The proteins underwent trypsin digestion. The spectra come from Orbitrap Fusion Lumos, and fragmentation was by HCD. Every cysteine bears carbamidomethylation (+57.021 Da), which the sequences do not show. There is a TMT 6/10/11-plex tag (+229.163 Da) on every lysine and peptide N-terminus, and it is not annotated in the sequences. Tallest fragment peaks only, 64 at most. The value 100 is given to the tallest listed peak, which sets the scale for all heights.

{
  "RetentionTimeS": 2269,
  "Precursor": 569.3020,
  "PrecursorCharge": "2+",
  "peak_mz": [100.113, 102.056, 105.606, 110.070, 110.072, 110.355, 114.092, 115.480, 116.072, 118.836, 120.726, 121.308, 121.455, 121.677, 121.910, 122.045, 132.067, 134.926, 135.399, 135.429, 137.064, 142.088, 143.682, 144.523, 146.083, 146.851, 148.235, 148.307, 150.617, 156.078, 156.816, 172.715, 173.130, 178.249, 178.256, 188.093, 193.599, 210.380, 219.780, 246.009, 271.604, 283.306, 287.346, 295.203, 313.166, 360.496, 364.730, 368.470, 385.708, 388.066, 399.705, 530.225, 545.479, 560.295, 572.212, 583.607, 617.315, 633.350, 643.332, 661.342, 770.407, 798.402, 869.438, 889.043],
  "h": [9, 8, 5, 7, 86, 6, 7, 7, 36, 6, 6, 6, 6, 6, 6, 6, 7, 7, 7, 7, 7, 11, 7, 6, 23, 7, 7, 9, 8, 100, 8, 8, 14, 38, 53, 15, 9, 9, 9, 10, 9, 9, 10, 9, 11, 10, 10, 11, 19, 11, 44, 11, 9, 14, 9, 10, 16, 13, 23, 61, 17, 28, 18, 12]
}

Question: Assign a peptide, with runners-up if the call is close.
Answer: ENSTHALH (95%)

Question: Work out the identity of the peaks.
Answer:
- 102.06: E immonium
- 110.07: H immonium
- 156.08: y1
- 399.71: b5++
- 560.30: b3
- 633.35: a4
- 643.33: b4-H2O
- 661.34: b4
- 770.41: a5
- 798.40: b5
- 869.44: b6

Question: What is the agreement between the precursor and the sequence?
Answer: The theoretical m/z is 569.2961, which gives an error of +10.3 ppm.

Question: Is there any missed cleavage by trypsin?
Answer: Missed cleavages: none.

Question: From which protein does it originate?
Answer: Recombinase RmuC (Dhaf_3231, B8G1J7), residues 32 to 39.